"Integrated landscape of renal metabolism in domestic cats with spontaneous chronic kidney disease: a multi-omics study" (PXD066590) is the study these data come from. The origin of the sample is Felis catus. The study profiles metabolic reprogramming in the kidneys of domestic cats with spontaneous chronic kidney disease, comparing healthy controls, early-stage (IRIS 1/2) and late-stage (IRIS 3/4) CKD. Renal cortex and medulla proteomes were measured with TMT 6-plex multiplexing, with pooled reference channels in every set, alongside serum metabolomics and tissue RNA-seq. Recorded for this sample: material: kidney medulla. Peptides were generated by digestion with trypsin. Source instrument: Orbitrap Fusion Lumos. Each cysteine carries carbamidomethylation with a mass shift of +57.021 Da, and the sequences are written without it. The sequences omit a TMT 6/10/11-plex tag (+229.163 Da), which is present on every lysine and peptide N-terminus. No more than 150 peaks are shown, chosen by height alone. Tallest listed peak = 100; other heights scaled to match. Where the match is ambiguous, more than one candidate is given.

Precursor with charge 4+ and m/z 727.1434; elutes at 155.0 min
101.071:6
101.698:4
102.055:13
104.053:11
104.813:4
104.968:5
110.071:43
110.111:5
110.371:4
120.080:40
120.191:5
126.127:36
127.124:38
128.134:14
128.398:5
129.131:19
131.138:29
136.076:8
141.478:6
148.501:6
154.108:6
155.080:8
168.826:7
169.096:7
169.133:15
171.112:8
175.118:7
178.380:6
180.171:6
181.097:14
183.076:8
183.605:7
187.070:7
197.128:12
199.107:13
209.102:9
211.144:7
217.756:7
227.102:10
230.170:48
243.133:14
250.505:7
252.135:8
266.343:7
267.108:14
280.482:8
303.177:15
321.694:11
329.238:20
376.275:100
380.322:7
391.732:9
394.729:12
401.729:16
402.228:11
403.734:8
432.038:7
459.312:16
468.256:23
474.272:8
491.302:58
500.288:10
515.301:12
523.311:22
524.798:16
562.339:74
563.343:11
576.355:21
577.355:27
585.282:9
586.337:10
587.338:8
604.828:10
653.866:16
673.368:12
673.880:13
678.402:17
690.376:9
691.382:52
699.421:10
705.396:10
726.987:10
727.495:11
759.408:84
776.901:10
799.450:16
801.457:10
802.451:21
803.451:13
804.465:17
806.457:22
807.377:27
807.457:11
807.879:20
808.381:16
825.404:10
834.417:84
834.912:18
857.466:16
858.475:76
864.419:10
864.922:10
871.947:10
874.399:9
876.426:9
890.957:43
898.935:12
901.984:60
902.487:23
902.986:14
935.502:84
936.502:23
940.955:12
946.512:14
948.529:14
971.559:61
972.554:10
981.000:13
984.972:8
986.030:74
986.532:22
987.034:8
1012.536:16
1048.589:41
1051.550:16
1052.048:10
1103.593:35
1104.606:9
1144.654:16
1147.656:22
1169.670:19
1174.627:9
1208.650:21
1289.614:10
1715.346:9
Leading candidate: VFTTQELVQAFTHAPAMLEADK
Certainty: very high
Modifications: only the fixed ones | Chemical formula: C126[13C]8H211N29[15N]2O38S | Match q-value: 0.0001 | Protein match: Activator of Hsp90 ATPase AHSA1-like N-terminal domain-containing protein (AHSA1, A0ABI7ZSU1) | Organism: Felis catus | Neutral mass: 2904.544 Da | Order not shown by the fragments: F2-T3, Q9-H13, P15-A16
Identified fragments: 376.275 y1, 935.502 b6, 562.339 y3, 986.030 b16++, 901.984 b14++, 491.302 y2, 691.382 y4, 230.170 cleaved tag, 110.071 Imm-H, 1048.589 b7, 120.080 Imm-F, 127.124 reporter, 126.127 reporter, 1103.593 y8, 131.138 reporter, 577.355 b3, 902.487 b14++ M+1, 936.502 b6 M+1, 468.256 y6++, 986.532 b16++ M+1, 1147.656 b8, 806.457 b5, 329.238 b1, 129.131 reporter, 678.402 b4, 804.465 y5, 1051.550 b17++, 857.466 b13-H2O++, 243.133 EL internal, 128.134 reporter, 902.986 b14++ M+2, 102.055 Imm-E, 673.368 y4-H2O, 563.343 y3 M+1, 807.457 b5 M+1, 104.053 Imm-M, 1052.048 b17++ M+1, 209.102 HA internal, 1174.627 y9, 474.272 y2-NH3, 987.034 b16++ M+2, 187.070 AD internal, 169.096 AP internal, 101.071 Imm-Q